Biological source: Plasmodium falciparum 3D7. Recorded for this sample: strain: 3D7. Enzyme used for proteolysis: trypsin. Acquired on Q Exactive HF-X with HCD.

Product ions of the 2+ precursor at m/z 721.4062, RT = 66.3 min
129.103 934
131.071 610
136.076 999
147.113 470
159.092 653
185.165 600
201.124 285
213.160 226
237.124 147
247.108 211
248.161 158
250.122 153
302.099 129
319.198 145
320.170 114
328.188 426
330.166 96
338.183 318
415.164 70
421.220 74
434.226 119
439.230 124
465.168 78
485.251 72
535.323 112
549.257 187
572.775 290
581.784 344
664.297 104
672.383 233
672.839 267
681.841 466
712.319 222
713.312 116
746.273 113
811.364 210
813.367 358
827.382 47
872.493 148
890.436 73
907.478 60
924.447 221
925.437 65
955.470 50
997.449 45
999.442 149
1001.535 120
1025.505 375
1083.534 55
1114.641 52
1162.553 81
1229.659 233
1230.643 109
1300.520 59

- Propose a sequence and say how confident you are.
  #1 VLDLESIHFIQK | near certain

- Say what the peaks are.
  y1-H2O = 129.103, y1 = 147.113, a2 = 185.165, b2 = 213.160, int SIH-H2O = 320.170, b3 = 328.188, int LES = 330.166, int SIH = 338.183, int SIHF = 485.251, y4 = 535.323, y5 = 672.383, y7 = 872.493, b8 = 907.478, y8 = 1001.535, y9 = 1114.641, y10 = 1229.659